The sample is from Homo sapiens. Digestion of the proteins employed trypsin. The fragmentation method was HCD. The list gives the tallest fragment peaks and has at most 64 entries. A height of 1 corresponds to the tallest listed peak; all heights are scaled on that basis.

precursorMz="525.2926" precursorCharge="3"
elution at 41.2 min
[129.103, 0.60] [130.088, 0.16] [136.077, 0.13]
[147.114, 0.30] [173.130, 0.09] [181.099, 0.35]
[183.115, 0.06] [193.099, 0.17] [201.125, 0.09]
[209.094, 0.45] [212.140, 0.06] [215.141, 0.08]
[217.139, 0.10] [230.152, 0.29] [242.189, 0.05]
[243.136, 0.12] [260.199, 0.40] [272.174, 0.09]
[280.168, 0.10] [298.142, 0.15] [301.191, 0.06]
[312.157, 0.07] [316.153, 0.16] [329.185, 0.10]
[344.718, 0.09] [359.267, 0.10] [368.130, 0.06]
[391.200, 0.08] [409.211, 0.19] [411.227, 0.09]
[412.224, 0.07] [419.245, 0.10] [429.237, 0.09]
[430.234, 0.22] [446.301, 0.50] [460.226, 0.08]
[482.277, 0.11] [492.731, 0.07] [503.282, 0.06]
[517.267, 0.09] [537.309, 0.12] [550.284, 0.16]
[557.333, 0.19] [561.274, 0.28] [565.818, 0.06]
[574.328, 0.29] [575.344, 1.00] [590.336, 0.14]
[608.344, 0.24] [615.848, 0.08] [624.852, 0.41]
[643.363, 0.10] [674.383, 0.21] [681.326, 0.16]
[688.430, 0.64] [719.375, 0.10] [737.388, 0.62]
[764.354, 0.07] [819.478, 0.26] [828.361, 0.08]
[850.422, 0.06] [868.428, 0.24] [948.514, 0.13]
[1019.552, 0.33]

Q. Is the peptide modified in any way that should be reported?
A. No modification to report.

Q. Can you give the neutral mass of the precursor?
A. In daltons, 1572.856, from (m/z − 1.00728) × 3.

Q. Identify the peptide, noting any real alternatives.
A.
  EPVTKAEMLESVIK [almost certain, 99%]

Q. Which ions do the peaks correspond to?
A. 129.10 y1-H2O; 130.09 y1-NH3; 147.11 y1; 173.13 internal VT-CO; 183.12 internal VT-H2O; 201.13 internal VT; 209.09 b2-H2O; 212.14 internal TK-H2O; 215.14 y4-NH3²⁺; 230.15 internal TK; 242.19 y2-H2O; 243.14 internal LE; 260.20 y2; 298.14 internal ESV-H2O; 301.19 internal TKA; 316.15 internal ESV; 329.19 internal KAE; 344.72 y6²⁺; 359.27 y3; 409.21 b4-H2O; 429.24 internal LESV; 430.23 internal TKAE; 446.30 y4; 460.23 internal KAEM; 482.28 y13³⁺; 537.31 b5-H2O; 557.33 y5-H2O; 565.82 y10-NH3²⁺; 574.33 y10²⁺; 575.34 y5; 608.34 b6-H2O; 615.85 y11-H2O²⁺; 624.85 y11²⁺; 674.38 y12²⁺; 688.43 y6; 737.39 b7-H2O; 819.48 y7; 868.43 b8-H2O; 948.51 y8; 1019.55 y9